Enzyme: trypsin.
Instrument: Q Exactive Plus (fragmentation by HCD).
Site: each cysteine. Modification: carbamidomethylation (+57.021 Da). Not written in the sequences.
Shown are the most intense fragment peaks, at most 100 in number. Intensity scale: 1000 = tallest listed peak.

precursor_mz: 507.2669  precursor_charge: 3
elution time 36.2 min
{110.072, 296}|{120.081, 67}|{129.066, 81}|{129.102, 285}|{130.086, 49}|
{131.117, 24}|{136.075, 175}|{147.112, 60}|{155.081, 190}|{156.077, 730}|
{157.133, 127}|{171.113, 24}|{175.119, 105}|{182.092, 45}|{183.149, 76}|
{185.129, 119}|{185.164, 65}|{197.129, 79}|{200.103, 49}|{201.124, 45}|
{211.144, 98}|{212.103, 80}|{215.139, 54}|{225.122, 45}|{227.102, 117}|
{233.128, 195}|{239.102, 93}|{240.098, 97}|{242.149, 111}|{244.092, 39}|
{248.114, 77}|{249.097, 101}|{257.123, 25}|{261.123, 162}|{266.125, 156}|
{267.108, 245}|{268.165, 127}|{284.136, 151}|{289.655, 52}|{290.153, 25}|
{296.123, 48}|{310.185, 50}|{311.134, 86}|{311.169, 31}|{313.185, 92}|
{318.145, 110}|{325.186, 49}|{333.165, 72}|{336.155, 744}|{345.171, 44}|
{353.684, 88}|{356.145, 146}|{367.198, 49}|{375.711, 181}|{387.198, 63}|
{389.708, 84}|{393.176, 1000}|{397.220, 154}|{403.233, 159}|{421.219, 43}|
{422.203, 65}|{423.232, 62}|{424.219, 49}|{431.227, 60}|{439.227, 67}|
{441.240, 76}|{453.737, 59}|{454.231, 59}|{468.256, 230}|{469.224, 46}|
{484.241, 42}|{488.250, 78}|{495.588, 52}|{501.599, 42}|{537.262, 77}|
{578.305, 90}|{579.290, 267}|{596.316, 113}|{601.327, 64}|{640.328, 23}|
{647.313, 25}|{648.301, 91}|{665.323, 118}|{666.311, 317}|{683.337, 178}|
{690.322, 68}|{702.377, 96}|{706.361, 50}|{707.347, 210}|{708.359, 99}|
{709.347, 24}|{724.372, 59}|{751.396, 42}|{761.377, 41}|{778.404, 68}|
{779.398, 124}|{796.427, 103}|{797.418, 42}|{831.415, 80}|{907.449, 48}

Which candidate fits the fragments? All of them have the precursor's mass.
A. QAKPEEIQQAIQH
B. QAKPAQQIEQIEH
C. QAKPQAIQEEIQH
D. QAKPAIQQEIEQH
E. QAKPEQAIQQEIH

A, that is, QAKPEEIQQAIQH. In terms of matched b and y ions, the counts are 9 for A, 2 for B, 5 for C, 3 for D and 2 for E.

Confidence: 99%
Annotation:
y1 156.077
y2 284.136
y3 397.220
y4 468.256
y5 596.316
y6 724.372
b2 200.103
b6 683.337
b7 796.427
y2-H2O 266.125
y2-NH3 267.108
y5-NH3 579.290
y6-NH3 707.347
b2-H2O 182.092
b3-H2O 310.185
b3-NH3 311.169
b5-NH3 537.262
b6-H2O 665.323
b6-NH3 666.311
b6-H2O^2 333.165
b7-H2O 778.404
b7-NH3 779.398
b7-H2O^2 389.708
b8-NH3 907.449
b8-H2O^2 453.737
b8-NH3^2 454.231
internal-QAI 313.185
internal-PEE 356.145
internal-KPEE 484.241
imm(H) 110.072